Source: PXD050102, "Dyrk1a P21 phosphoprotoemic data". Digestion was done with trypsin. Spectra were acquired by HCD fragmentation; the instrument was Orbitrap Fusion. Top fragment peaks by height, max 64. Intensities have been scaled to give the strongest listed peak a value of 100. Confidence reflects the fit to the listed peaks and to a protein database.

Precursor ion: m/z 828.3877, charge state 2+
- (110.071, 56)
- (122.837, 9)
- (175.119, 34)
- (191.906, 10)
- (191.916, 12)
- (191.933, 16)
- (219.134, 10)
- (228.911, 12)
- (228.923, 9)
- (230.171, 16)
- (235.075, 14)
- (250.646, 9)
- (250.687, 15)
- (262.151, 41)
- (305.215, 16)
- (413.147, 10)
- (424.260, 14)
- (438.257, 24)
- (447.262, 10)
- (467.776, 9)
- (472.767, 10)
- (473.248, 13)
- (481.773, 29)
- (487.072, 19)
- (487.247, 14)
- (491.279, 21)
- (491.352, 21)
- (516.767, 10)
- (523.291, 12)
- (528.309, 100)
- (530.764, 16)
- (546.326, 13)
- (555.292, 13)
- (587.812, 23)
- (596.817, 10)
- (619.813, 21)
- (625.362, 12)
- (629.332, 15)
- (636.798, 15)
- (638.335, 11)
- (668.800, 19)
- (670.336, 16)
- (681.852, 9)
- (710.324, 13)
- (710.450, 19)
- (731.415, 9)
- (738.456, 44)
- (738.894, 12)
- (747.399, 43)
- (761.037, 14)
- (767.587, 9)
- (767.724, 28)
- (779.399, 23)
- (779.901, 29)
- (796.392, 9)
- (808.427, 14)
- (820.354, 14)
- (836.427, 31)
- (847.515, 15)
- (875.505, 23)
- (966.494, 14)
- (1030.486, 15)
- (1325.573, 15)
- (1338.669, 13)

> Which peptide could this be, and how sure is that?
[+304.2071]-PGS[+79.9663]PLHSM[+15.9949]ETSL (0.99)

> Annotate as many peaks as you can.
110.071 -> immonium H; 219.134 -> y2; 235.075 -> SM[+15.9949] internal; 305.215 -> cleaved tag; 438.257 -> b6-H3PO4++; 481.773 -> b7-H3PO4++; 487.247 -> b6++; 528.309 -> b3-H3PO4; 530.764 -> b7++; 555.292 -> b8-H3PO4++; 619.813 -> b9-H3PO4++; 625.362 -> b4-H3PO4; 668.800 -> b9++; 670.336 -> b10-H3PO4++; 710.324 -> b10-H2O++; 738.456 -> b5-H3PO4; 779.399 -> p-H3PO4++; 779.901 -> p-H3PO4++ isotope; 796.392 -> p-CH4SO++; 808.427 -> a5; 820.354 -> y7; 836.427 -> b5; 875.505 -> b6-H3PO4; 966.494 -> y9-CH4SO; 1030.486 -> y9

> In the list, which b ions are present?
b5, b6, b7 and b9.

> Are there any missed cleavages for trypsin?
No site was missed.

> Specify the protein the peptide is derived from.
Calcium-transporting ATPase (Atp2b3, Q0VF55), residues 1209 to 1220.

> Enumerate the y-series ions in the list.
y2, y7 and y9.